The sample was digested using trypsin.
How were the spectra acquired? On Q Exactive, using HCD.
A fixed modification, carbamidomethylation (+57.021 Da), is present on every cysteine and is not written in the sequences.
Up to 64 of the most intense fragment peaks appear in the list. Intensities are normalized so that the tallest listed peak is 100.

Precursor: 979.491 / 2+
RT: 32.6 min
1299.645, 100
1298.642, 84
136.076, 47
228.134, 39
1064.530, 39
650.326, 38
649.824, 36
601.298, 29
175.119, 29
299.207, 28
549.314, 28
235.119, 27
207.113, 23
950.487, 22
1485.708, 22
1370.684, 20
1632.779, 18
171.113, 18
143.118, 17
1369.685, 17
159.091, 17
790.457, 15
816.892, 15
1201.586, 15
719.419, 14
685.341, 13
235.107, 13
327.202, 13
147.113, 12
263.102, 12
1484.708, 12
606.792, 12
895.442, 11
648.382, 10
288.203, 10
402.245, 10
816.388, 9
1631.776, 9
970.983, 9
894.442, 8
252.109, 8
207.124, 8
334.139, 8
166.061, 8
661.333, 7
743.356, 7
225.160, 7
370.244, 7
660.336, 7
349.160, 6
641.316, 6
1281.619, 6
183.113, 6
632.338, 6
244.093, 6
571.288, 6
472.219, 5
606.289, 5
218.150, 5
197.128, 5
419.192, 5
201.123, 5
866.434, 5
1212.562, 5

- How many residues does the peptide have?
  It contains 18 residues.

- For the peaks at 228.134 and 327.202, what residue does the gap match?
  The peaks are 99.068 apart, matching valine (V) with residue mass 99.068.

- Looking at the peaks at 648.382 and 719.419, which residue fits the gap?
  Measured gap 71.037 versus residue mass 71.037: a match to alanine (A).

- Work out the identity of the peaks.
  a2 143.118
b2 171.113
y1 175.119
int(PH-CO) 207.124
b3 228.134
int(FD-CO) 235.107
int(PH) 235.119
int(HN) 252.109
int(FD) 263.102
y2 288.203
a4 299.207
b4 327.202
int(FDA) 334.139
int(PHN) 349.160
y3 402.245
int(GVFD) 419.192
y4 549.314
b6-H2O 571.288
y10 2+ 601.298
a7 632.338
y11-NH3 2+ 641.316
y5 648.382
y11 2+ 649.824
y11 2+ 13C 650.326
b7 660.336
y12 2+ 685.341
y6 719.419
y7 790.457
y14 2+ 816.388
y14 2+ 13C 816.892
b9 894.442
y8 950.487
precursor-NH3 2+ 970.983
y9 1064.530
y10 1201.586
y11-NH3 1281.619
y11 1298.642
y11 13C 1299.645
y12 1369.685
y12 13C 1370.684
y13 1484.708
y14 1631.776
y14 13C 1632.779

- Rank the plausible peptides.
  GLGVFDAPHNCAAVFNLR
Confidence: confident, 99%